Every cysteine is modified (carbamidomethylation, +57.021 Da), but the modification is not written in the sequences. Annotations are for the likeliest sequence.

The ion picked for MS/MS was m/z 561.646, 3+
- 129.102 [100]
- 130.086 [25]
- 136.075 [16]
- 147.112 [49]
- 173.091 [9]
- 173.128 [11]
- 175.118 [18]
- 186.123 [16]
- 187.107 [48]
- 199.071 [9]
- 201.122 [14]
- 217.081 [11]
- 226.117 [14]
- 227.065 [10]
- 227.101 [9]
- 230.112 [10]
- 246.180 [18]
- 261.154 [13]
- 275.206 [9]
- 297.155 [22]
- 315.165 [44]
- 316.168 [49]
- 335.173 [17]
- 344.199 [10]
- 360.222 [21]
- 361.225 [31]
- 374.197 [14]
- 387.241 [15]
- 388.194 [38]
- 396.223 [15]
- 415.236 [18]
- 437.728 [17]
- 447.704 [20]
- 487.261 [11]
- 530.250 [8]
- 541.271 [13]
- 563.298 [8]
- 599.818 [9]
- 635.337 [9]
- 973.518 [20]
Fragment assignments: [(187.107, "y2"), (297.155, "int PQA"), (388.194, "b7^2"), (396.223, "int VPQA"), (437.728, "b8^2"), (487.261, "b9^2"), (541.271, "b5"), (599.818, "b11^2"), (635.337, "b12^2"), (973.518, "b9")]
Possible peptides:
* RPASEPHVVPQAVKPA: fairly confident, 90%
Elemental formula: C75H123N23O21
Bond coverage: 7 of 15
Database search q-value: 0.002
Source protein: Titin (Ttn, A2ASS6)
Taxon: Mus musculus
Peptide ends: one end was not made by the enzyme
Residues the ladder does not order: R1-E5, P6-H7, P10-Q11, V13-K14, P15-A16

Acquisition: Taxon: Mus musculus. Conditions of this sample: strain: C57BL/6J; material: quadriceps muscle; extract: multiplexed kinase inhibitor bead enrichment. Digest: trypsin. Measured on Q Exactive HF (HCD).